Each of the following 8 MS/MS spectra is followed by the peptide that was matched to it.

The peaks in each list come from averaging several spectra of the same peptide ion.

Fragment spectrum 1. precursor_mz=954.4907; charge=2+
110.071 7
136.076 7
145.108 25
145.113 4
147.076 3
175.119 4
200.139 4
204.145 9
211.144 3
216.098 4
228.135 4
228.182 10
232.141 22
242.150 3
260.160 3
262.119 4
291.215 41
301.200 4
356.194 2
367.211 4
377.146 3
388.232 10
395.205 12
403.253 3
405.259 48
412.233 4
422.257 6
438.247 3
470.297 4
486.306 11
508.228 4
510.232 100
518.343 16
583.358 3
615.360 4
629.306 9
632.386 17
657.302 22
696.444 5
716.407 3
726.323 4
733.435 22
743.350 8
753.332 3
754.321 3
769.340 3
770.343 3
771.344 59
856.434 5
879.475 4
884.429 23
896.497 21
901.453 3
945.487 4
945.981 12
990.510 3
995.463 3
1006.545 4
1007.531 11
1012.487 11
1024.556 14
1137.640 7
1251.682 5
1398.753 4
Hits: {"[iTRAQ4plex]-SYDFNIQYTNINK[iTRAQ4plex]": "very high"}
Matched peaks:
110.071 7 "none"
136.076 7 "imm(Y)"
145.108 25 "cleaved tag"
145.113 4 "none"
147.076 3 "none"
175.119 4 "none"
200.139 4 "internal-NI-28"
204.145 9 "a1"
211.144 3 "none"
216.098 4 "internal-TN"
228.135 4 "internal-NI"
228.182 10 "none"
232.141 22 "b1"
242.150 3 "internal-IQ"
260.160 3 "none"
262.119 4 "internal-FN"
291.215 41 "y1"
301.200 4 "none"
356.194 2 "internal-NIQ"
367.211 4 "a2"
377.146 3 "internal-DFN"
388.232 10 "y2-17"
395.205 12 "b2"
403.253 3 "none"
405.259 48 "y2"
412.233 4 "none"
422.257 6 "none"
438.247 3 "none"
470.297 4 "none"
486.306 11 "none"
508.228 4 "none"
510.232 100 "b3"
518.343 16 "y3"
583.358 3 "none"
615.360 4 "y4-17"
629.306 9 "a4"
632.386 17 "y4"
657.302 22 "b4"
696.444 5 "none"
716.407 3 "y5-17"
726.323 4 "none"
733.435 22 "y5"
743.350 8 "a5"
753.332 3 "b5-18"
754.321 3 "b5-17"
769.340 3 "none"
770.343 3 "none"
771.344 59 "b5"
856.434 5 "a6"
879.475 4 "y6-17"
884.429 23 "b6"
896.497 21 "y6"
901.453 3 "none"
945.487 4 "precursor-18^2"
945.981 12 "precursor-17^2"
990.510 3 "none"
995.463 3 "b7-17"
1006.545 4 "y7-18"
1007.531 11 "y7-17"
1012.487 11 "b7"
1024.556 14 "y7"
1137.640 7 "y8"
1251.682 5 "y9"
1398.753 4 "y10"

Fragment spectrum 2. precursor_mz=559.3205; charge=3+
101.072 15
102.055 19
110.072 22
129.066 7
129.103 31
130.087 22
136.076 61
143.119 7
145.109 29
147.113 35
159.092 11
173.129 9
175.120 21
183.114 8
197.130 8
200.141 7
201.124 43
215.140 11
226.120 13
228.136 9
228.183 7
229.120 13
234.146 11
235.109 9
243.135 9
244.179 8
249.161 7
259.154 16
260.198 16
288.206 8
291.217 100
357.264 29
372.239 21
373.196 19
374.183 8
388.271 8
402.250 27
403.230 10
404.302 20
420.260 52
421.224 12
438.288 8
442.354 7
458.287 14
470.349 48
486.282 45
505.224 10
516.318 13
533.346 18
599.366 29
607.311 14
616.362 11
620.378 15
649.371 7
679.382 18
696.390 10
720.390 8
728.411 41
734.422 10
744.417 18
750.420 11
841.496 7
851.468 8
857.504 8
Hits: {"[iTRAQ4plex]-NNLLELTNSIEK[iTRAQ4plex]": "very high"}
Matched peaks:
101.072 15 "none"
102.055 19 "imm(E)"
110.072 22 "none"
129.066 7 "none"
129.103 31 "none"
130.087 22 "none"
136.076 61 "none"
143.119 7 "none"
145.109 29 "cleaved tag"
147.113 35 "none"
159.092 11 "none"
173.129 9 "none"
175.120 21 "none"
183.114 8 "none"
197.130 8 "none"
200.141 7 "none"
201.124 43 "none"
215.140 11 "none"
226.120 13 "none"
228.136 9 "none"
228.183 7 "none"
229.120 13 "none"
234.146 11 "none"
235.109 9 "none"
243.135 9 "none"
244.179 8 "none"
249.161 7 "none"
259.154 16 "b1"
260.198 16 "none"
288.206 8 "none"
291.217 100 "y1"
357.264 29 "none"
372.239 21 "none"
373.196 19 "b2"
374.183 8 "none"
388.271 8 "none"
402.250 27 "y2-18"
403.230 10 "y2-17"
404.302 20 "none"
420.260 52 "y2"
421.224 12 "none"
438.288 8 "none"
442.354 7 "none"
458.287 14 "a3"
470.349 48 "none"
486.282 45 "b3"
505.224 10 "none"
516.318 13 "y3-17"
533.346 18 "y3"
599.366 29 "b4"
607.311 14 "none"
616.362 11 "none"
620.378 15 "y4"
649.371 7 "none"
679.382 18 "none"
696.390 10 "none"
720.390 8 "none"
728.411 41 "b5"
734.422 10 "y5"
744.417 18 "none"
750.420 11 "none"
841.496 7 "b6"
851.468 8 "none"
857.504 8 "none"

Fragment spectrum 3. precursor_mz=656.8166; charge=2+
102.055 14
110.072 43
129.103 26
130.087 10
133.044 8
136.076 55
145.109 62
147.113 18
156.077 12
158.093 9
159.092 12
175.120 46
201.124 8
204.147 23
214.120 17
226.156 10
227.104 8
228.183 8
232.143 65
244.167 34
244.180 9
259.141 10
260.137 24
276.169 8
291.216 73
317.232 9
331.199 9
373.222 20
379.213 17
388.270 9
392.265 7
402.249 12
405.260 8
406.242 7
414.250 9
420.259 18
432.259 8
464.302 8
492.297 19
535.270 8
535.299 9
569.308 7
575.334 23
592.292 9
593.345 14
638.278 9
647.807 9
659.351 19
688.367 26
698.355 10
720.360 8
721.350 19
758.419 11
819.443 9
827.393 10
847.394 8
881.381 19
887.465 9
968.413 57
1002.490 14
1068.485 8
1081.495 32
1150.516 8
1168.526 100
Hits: {"[iTRAQ4plex]-SISC[Carbamidomethyl]WC[Carbamidomethyl]VTR": "very high"}
Matched peaks:
102.055 14 "none"
110.072 43 "none"
129.103 26 "none"
130.087 10 "none"
133.044 8 "imm(C(cam))"
136.076 55 "none"
145.109 62 "cleaved tag"
147.113 18 "none"
156.077 12 "none"
158.093 9 "y1-17"
159.092 12 "imm(W)"
175.120 46 "y1"
201.124 8 "none"
204.147 23 "a1"
214.120 17 "none"
226.156 10 "none"
227.104 8 "none"
228.183 8 "none"
232.143 65 "b1"
244.167 34 "none"
244.180 9 "none"
259.141 10 "y2-17"
260.137 24 "none"
276.169 8 "y2"
291.216 73 "none"
317.232 9 "a2"
331.199 9 "none"
373.222 20 "none"
379.213 17 "none"
388.270 9 "none"
392.265 7 "none"
402.249 12 "none"
405.260 8 "none"
406.242 7 "none"
414.250 9 "b3-18"
420.259 18 "none"
432.259 8 "b3"
464.302 8 "none"
492.297 19 "none"
535.270 8 "y4"
535.299 9 "none"
569.308 7 "none"
575.334 23 "none"
592.292 9 "b4"
593.345 14 "none"
638.278 9 "none"
647.807 9 "none"
659.351 19 "none"
688.367 26 "none"
698.355 10 "none"
720.360 8 "none"
721.350 19 "y5"
758.419 11 "none"
819.443 9 "none"
827.393 10 "none"
847.394 8 "none"
881.381 19 "y6"
887.465 9 "none"
968.413 57 "y7"
1002.490 14 "none"
1068.485 8 "none"
1081.495 32 "y8"
1150.516 8 "none"
1168.526 100 "none"

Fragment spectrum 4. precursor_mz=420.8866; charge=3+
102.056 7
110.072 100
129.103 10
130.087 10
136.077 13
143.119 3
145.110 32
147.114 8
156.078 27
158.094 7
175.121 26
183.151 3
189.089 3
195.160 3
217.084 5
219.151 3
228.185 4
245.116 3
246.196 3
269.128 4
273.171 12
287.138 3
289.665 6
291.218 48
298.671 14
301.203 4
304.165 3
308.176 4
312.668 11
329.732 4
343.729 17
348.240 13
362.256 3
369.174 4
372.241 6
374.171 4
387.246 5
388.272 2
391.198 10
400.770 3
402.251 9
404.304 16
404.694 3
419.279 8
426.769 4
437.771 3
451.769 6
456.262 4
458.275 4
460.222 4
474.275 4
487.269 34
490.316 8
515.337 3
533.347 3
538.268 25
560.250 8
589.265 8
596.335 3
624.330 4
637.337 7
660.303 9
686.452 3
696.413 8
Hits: {"[iTRAQ4plex]-QVDHVFSER": "very high"}
Matched peaks:
102.056 7 "imm(E)"
110.072 100 "imm(H)"
129.103 10 "none"
130.087 10 "none"
136.077 13 "none"
143.119 3 "none"
145.110 32 "cleaved tag"
147.114 8 "none"
156.078 27 "none"
158.094 7 "y1-17"
175.121 26 "y1"
183.151 3 "none"
189.089 3 "none"
195.160 3 "none"
217.084 5 "none"
219.151 3 "none"
228.185 4 "none"
245.116 3 "none"
246.196 3 "none"
269.128 4 "none"
273.171 12 "b1"
287.138 3 "y2-17"
289.665 6 "none"
291.218 48 "none"
298.671 14 "none"
301.203 4 "none"
304.165 3 "y2"
308.176 4 "none"
312.668 11 "b4^2"
329.732 4 "none"
343.729 17 "none"
348.240 13 "none"
362.256 3 "none"
369.174 4 "none"
372.241 6 "b2"
374.171 4 "y3-17"
387.246 5 "none"
388.272 2 "none"
391.198 10 "y3"
400.770 3 "none"
402.251 9 "none"
404.304 16 "none"
404.694 3 "none"
419.279 8 "none"
426.769 4 "none"
437.771 3 "none"
451.769 6 "none"
456.262 4 "none"
458.275 4 "none"
460.222 4 "none"
474.275 4 "none"
487.269 34 "b3"
490.316 8 "none"
515.337 3 "none"
533.347 3 "none"
538.268 25 "y4"
560.250 8 "none"
589.265 8 "none"
596.335 3 "a4"
624.330 4 "b4"
637.337 7 "y5"
660.303 9 "none"
686.452 3 "none"
696.413 8 "none"

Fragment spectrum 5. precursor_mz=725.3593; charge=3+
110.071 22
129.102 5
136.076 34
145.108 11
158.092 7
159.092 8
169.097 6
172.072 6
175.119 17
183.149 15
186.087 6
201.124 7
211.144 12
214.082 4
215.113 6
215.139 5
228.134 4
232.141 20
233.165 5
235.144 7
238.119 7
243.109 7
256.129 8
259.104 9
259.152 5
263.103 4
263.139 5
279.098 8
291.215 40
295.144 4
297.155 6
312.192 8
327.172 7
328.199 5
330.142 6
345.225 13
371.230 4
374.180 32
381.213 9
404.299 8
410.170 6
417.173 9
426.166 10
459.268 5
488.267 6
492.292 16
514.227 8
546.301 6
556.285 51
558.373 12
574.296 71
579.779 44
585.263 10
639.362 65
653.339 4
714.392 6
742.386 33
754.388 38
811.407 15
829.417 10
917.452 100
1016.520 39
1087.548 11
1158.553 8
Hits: {"[iTRAQ4plex]-NDLSPASSGNAVYDFFIGR": "very high"}
Matched peaks:
110.071 22 "none"
129.102 5 "none"
136.076 34 "imm(Y)"
145.108 11 "cleaved tag"
158.092 7 "y1-17"
159.092 8 "none"
169.097 6 "internal-PA"
172.072 6 "internal-GN"
175.119 17 "y1"
183.149 15 "none"
186.087 6 "internal-NA"
201.124 7 "internal-LS"
211.144 12 "none"
214.082 4 "none"
215.113 6 "y2-17"
215.139 5 "none"
228.134 4 "none"
232.141 20 "y2"
233.165 5 "none"
235.144 7 "internal-VY-28"
238.119 7 "internal-SPA-18"
243.109 7 "internal-GNA"
256.129 8 "internal-SPA"
259.104 9 "internal-SGN"
259.152 5 "b1"
263.103 4 "internal-DF"
263.139 5 "internal-VY"
279.098 8 "internal-YD"
291.215 40 "none"
295.144 4 "internal-FF"
297.155 6 "none"
312.192 8 "none"
327.172 7 "none"
328.199 5 "y3-17"
330.142 6 "internal-SGNA"
345.225 13 "y3"
371.230 4 "none"
374.180 32 "b2"
381.213 9 "none"
404.299 8 "none"
410.170 6 "internal-DFF"
417.173 9 "none"
426.166 10 "internal-YDF"
459.268 5 "a3"
488.267 6 "none"
492.292 16 "y4"
514.227 8 "internal-PASSGN"
546.301 6 "a4"
556.285 51 "b4-18"
558.373 12 "none"
574.296 71 "b4"
579.779 44 "none"
585.263 10 "none"
639.362 65 "y5"
653.339 4 "b5-18"
714.392 6 "a6"
742.386 33 "b6"
754.388 38 "y6"
811.407 15 "b7-18"
829.417 10 "b7"
917.452 100 "y7"
1016.520 39 "y8"
1087.548 11 "precursor^2"
1158.553 8 "b11"

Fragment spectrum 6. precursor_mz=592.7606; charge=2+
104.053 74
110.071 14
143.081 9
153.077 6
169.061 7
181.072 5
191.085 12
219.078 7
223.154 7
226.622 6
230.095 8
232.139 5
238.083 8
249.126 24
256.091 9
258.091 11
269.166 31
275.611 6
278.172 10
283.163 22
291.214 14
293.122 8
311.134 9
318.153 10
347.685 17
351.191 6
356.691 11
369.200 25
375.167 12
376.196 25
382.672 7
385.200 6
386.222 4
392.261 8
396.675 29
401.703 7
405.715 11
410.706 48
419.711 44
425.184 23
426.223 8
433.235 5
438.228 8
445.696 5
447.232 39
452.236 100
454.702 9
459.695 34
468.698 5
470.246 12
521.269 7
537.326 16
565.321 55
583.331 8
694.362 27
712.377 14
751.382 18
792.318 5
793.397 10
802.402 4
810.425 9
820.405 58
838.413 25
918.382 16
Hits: {"[iTRAQ4plex]-SHT[Phospho]IEGSMV": "high"}
Matched peaks:
104.053 74 "imm(M)"
110.071 14 "imm(H)"
143.081 9 "none"
153.077 6 "none"
169.061 7 "none"
181.072 5 "none"
191.085 12 "internal-SM-28"
219.078 7 "internal-SM"
223.154 7 "none"
226.622 6 "none"
230.095 8 "none"
232.139 5 "b1"
238.083 8 "none"
249.126 24 "y2"
256.091 9 "none"
258.091 11 "none"
269.166 31 "none"
275.611 6 "none"
278.172 10 "none"
283.163 22 "b4-98^2"
291.214 14 "none"
293.122 8 "none"
311.134 9 "none"
318.153 10 "y3-18"
347.685 17 "b5-98^2"
351.191 6 "b2-18"
356.691 11 "none"
369.200 25 "b2"
375.167 12 "y4-18"
376.196 25 "b6-98^2"
382.672 7 "none"
385.200 6 "none"
386.222 4 "none"
392.261 8 "none"
396.675 29 "b5^2"
401.703 7 "none"
405.715 11 "none"
410.706 48 "none"
419.711 44 "b7-98^2"
425.184 23 "b6^2"
426.223 8 "none"
433.235 5 "none"
438.228 8 "none"
445.696 5 "none"
447.232 39 "none"
452.236 100 "b3-98"
454.702 9 "none"
459.695 34 "b7-18^2"
468.698 5 "b7^2"
470.246 12 "none"
521.269 7 "none"
537.326 16 "none"
565.321 55 "b4-98"
583.331 8 "none"
694.362 27 "b5-98"
712.377 14 "none"
751.382 18 "b6-98"
792.318 5 "b5"
793.397 10 "none"
802.402 4 "none"
810.425 9 "none"
820.405 58 "none"
838.413 25 "b7-98"
918.382 16 "b7-18"

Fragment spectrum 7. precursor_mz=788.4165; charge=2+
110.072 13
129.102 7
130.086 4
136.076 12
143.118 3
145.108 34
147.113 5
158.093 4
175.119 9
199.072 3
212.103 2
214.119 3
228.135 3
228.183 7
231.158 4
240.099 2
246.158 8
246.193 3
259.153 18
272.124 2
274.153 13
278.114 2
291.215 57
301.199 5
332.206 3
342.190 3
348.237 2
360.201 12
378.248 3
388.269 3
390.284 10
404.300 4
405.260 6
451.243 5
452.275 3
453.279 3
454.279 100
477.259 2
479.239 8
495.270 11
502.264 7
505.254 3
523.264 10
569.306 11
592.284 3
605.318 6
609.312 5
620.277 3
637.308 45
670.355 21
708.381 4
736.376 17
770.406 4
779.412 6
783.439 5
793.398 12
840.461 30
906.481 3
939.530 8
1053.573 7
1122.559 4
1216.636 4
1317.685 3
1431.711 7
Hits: {"[iTRAQ4plex]-NTYNVGITDYK[iTRAQ4plex]": "very high"}
Matched peaks:
110.072 13 "none"
129.102 7 "none"
130.086 4 "none"
136.076 12 "imm(Y)"
143.118 3 "none"
145.108 34 "cleaved tag"
147.113 5 "none"
158.093 4 "none"
175.119 9 "none"
199.072 3 "none"
212.103 2 "none"
214.119 3 "internal-NV"
228.135 3 "none"
228.183 7 "none"
231.158 4 "a1"
240.099 2 "none"
246.158 8 "none"
246.193 3 "none"
259.153 18 "b1"
272.124 2 "none"
274.153 13 "none"
278.114 2 "internal-YN"
291.215 57 "y1"
301.199 5 "none"
332.206 3 "a2"
342.190 3 "b2-18"
348.237 2 "none"
360.201 12 "b2"
378.248 3 "none"
388.269 3 "none"
390.284 10 "none"
404.300 4 "none"
405.260 6 "none"
451.243 5 "none"
452.275 3 "none"
453.279 3 "none"
454.279 100 "y2"
477.259 2 "none"
479.239 8 "none"
495.270 11 "a3"
502.264 7 "none"
505.254 3 "b3-18"
523.264 10 "b3"
569.306 11 "y3"
592.284 3 "none"
605.318 6 "none"
609.312 5 "a4"
620.277 3 "b4-17"
637.308 45 "b4"
670.355 21 "y4"
708.381 4 "a5"
736.376 17 "b5"
770.406 4 "none"
779.412 6 "precursor-18^2"
783.439 5 "y5"
793.398 12 "b6"
840.461 30 "y6"
906.481 3 "b7"
939.530 8 "y7"
1053.573 7 "y8"
1122.559 4 "b9"
1216.636 4 "y9"
1317.685 3 "y10"
1431.711 7 "none"

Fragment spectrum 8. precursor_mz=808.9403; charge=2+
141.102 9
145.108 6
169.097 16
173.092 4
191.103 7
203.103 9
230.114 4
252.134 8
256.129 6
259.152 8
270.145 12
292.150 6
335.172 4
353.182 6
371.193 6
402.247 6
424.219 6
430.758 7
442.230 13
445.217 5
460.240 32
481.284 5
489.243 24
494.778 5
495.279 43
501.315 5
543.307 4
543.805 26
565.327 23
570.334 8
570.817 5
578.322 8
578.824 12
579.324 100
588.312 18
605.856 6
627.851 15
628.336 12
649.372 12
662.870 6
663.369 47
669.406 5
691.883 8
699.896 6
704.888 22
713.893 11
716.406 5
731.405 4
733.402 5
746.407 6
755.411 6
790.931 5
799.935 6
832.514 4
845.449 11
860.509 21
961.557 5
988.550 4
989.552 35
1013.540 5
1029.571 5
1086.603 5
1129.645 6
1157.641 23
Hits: {"[iTRAQ4plex]-NTEVK[iTRAQ4plex]EPAPATTA": "very high"}
Matched peaks:
141.102 9 "internal-PA-28"
145.108 6 "cleaved tag"
169.097 16 "internal-PA"
173.092 4 "y2-18"
191.103 7 "y2"
203.103 9 "internal-TT"
230.114 4 "none"
252.134 8 "internal-PAT-18"
256.129 6 "none"
259.152 8 "b1"
270.145 12 "internal-PAT"
292.150 6 "y3"
335.172 4 "none"
353.182 6 "none"
371.193 6 "internal-PATT"
402.247 6 "internal-K[iTRAQ4plex]E"
424.219 6 "none"
430.758 7 "none"
442.230 13 "y5-18"
445.217 5 "none"
460.240 32 "y5"
481.284 5 "none"
489.243 24 "b3"
494.778 5 "none"
495.279 43 "b6^2"
501.315 5 "internal-EVK[iTRAQ4plex]"
543.307 4 "none"
543.805 26 "b7^2"
565.327 23 "none"
570.334 8 "internal-K[iTRAQ4plex]EPA"
570.817 5 "none"
578.322 8 "none"
578.824 12 "none"
579.324 100 "b8^2"
588.312 18 "b4"
605.856 6 "none"
627.851 15 "b9^2"
628.336 12 "y7"
649.372 12 "none"
662.870 6 "none"
663.369 47 "b10^2"
669.406 5 "none"
691.883 8 "none"
699.896 6 "none"
704.888 22 "b11-18^2"
713.893 11 "b11^2"
716.406 5 "none"
731.405 4 "none"
733.402 5 "none"
746.407 6 "none"
755.411 6 "b12-18^2"
790.931 5 "none"
799.935 6 "precursor-18^2"
832.514 4 "a5"
845.449 11 "none"
860.509 21 "b5"
961.557 5 "a6"
988.550 4 "none"
989.552 35 "b6"
1013.540 5 "none"
1029.571 5 "y9"
1086.603 5 "b7"
1129.645 6 "a8"
1157.641 23 "b8"

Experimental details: Organism(s): Plasmodium falciparum. Acquired with HCD fragmentation.